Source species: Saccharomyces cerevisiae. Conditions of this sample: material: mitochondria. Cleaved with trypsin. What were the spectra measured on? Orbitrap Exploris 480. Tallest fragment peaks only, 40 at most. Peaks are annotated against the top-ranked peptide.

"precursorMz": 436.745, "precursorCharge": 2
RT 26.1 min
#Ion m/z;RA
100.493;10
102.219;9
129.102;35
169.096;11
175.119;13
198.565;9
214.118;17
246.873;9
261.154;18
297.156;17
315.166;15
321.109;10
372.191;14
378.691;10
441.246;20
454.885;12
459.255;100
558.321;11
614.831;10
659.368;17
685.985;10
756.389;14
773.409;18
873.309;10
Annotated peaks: 261.154 [y2] | 459.255 [y4] | 558.321 [y5] | 659.368 [y6] | 773.409 [y7] | 214.118 [b2] | 315.166 [b3] | 129.102 [y1-H2O] | 441.246 [y4-H2O] | 756.389 [y7-NH3] | 378.691 [y7-NH3 2+] | 297.156 [b3-H2O]
Plausible peptides:
- VNTVPTNK [very strong]
Modifications: none
Calculated mass: 871.4763 Da
Explained intensity: 69%
Backbone bonds with an ion: 5 of 7
Protein match: Large ribosomal subunit protein mL44 (MRPL3, P36516)
Protein positions: 141-148
Protein's organism: Saccharomyces cerevisiae
Precursor neutral mass: 871.475 Da
Cleavage: one end was not made by the enzyme